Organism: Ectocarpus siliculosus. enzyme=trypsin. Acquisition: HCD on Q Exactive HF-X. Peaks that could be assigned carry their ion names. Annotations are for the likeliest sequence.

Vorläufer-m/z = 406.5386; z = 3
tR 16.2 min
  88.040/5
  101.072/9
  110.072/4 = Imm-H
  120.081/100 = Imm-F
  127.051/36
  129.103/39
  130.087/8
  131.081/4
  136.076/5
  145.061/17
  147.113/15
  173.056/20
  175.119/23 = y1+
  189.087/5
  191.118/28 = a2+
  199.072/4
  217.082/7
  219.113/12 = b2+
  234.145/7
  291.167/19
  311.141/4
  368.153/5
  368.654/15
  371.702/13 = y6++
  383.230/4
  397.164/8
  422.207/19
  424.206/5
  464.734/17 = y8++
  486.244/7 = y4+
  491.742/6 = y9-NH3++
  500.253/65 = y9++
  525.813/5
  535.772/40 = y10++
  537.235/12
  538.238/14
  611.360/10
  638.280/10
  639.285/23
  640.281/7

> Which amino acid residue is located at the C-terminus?
It is arginine (R).

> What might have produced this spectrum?
FAAGENK[+14.0157]SSHR
Confidence in the match: 99%
Competing matches: none found

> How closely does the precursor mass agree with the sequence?
Theory gives m/z 406.5389; the error is then -0.7 ppm.

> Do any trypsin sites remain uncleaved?
No.

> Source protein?
Flagellar associated protein, transcriptional coactivator-like protein (Esi_0061_0121, D8LR14), residues 41 to 51.